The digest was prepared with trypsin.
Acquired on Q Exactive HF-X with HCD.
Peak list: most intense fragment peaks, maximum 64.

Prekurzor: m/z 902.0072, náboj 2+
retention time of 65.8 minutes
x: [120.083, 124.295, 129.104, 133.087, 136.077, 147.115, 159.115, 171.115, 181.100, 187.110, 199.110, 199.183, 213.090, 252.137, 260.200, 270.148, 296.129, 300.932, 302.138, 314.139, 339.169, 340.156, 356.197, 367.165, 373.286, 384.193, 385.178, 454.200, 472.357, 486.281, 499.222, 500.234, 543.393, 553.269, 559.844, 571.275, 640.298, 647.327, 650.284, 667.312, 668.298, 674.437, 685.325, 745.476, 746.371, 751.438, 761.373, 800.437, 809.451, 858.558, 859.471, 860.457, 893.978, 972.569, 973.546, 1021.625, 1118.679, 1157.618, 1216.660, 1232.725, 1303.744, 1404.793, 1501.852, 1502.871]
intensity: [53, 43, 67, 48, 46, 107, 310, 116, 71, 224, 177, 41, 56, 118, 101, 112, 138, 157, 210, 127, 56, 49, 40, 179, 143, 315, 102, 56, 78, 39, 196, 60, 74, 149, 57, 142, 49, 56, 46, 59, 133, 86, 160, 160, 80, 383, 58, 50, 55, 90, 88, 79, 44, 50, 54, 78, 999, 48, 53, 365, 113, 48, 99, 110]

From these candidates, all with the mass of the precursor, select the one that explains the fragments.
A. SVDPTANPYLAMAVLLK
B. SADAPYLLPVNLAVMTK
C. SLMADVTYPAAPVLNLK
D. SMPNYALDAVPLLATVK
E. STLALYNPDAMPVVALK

Candidate A. Matches among the b and y ions: 19 for A, 2 for B, 2 for C, 1 for D and 3 for E.

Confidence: 99%
Explained peaks: [(147.115, "y1+"), (260.200, "y2+"), (373.286, "y3+"), (472.357, "y4+"), (543.393, "y5+"), (674.437, "y6+"), (745.476, "y7+"), (858.558, "y8+"), (1021.625, "y9+"), (1118.679, "y10+"), (559.844, "y10++"), (1232.725, "y11+"), (1404.793, "y13+"), (1501.852, "y14+"), (751.438, "y14++"), (187.110, "b2+"), (302.138, "b3+"), (571.275, "b6+"), (685.325, "b7+"), (129.104, "y1-H2O+"), (800.437, "y15-NH3++"), (553.269, "b6-H2O+"), (667.312, "b7-H2O+"), (668.298, "b7-NH3+"), (159.115, "a2+"), (171.115, "int(AV)"), (181.100, "int(PT-H2O)"), (199.110, "int(PT)"), (213.090, "int(DP)"), (252.137, "int(PTA-H2O)"), (270.148, "int(PTA)"), (296.129, "int(DPT-H2O)"), (314.139, "int(DPT)"), (384.193, "int(PTAN)"), (385.178, "int(DPTA)"), (647.327, "int(PYLAMA)"), (136.077, "Imm-Y")]